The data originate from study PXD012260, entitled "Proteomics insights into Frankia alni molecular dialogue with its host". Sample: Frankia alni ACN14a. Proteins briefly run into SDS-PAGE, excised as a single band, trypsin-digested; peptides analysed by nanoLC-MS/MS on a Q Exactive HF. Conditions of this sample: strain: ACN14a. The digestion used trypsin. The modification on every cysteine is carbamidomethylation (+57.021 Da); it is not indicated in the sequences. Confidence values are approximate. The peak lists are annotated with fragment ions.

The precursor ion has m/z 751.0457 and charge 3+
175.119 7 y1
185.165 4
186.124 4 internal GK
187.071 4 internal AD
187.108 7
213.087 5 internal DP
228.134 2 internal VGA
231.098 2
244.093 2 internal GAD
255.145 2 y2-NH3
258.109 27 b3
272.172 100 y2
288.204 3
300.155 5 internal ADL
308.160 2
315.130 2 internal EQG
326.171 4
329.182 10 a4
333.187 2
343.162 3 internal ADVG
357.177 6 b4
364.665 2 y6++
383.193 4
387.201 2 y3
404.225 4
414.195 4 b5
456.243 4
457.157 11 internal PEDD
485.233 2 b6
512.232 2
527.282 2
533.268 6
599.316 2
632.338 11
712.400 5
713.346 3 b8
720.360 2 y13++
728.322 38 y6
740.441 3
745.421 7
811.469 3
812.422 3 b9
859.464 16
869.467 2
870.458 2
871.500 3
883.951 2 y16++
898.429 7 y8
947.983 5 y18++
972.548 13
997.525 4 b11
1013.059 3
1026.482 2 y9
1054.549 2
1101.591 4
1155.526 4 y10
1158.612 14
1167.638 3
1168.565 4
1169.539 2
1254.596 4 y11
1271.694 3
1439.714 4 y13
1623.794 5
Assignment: AADVGADLVGKVEQGIPEDDPR
Confidence: 0.99
Intensity explained: 65%; Order taken from the database: A1-D3, D7-L8, G10-K11, G15-I16, P17-D19
Apparently also in the isolation window: ETLGELNIVEAGTR (2+, m/z 751.40): 231.098 b2 | 333.187 y3 | 404.225 y4 | 533.268 y5 | 632.338 y6 | 745.421 y7 | 859.464 y8 | 870.458 b8 | 972.548 y9 | 1101.591 y10 | 1158.612 y11 | 1271.694 y12